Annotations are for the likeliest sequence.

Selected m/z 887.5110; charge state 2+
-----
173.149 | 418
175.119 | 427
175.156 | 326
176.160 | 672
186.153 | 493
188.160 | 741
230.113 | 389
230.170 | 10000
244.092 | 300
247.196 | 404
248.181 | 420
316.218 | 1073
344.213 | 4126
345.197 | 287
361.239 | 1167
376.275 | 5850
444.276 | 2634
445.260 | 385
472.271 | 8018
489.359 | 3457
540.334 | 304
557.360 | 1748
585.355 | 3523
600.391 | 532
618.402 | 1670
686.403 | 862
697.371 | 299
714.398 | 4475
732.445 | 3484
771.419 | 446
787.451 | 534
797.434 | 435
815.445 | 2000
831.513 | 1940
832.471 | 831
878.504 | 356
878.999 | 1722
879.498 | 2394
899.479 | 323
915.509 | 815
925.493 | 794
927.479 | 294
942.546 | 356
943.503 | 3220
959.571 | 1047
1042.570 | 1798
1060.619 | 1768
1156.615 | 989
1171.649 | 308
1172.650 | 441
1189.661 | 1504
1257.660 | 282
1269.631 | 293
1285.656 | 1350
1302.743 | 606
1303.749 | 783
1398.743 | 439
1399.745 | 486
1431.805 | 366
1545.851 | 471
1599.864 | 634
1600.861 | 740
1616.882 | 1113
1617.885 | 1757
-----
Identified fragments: y1+ 376.275, y2+ 489.359, y3+ 618.402, y4+ 732.445, y5+ 831.513, y6+ 959.571, y7+ 1060.619, y8+ 1189.661, y9+ 1302.743, b1+ 344.213, b2+ 472.271, b3+ 585.355, b4+ 714.398, b5+ 815.445, b6+ 943.503, b7+ 1042.570, b8+ 1156.615, b9+ 1285.656, b10+ 1398.743, y3-H2O+ 600.391, y6-NH3+ 942.546, y8-H2O+ 1171.649, b4-NH3+ 697.371, b5-H2O+ 797.434, b6-H2O+ 925.493, a1+ 316.218, a2+ 444.276, a3+ 557.360, a4+ 686.403, a5+ 787.451, a6+ 915.509, a9+ 1257.660, precursor-H2O++ 878.504, precursor-NH3++ 878.999, internal TQ 230.113, internal NE 244.092, whole tag 230.170, precursor-NH3++ isotope 879.498, y8-H2O+ isotope 1172.650, y9+ isotope 1303.749, b10+ isotope 1399.745
First choice: [+229.1629]-NQIETQVNELK[+229.1629] (secure)
Mods: a TMT 6/10/11-plex tag on the N-terminus and a TMT 6/10/11-plex tag on K11
Share of listed intensity explained: 86%
Bonds covered: 10 of 10
Precursor neutral mass: 1773.007 Da

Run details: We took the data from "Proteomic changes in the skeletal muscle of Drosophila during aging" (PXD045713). This sample is of Drosophila melanogaster origin. Sample conditions: run type: fraction series; strain: w1118; material: thorax (skeletal muscle), male; mixed conditions: age 1 week and 8 weeks; fraction: 10. The proteins were cleaved with trypsin. MS/MS on Orbitrap Fusion, fragmentation by HCD.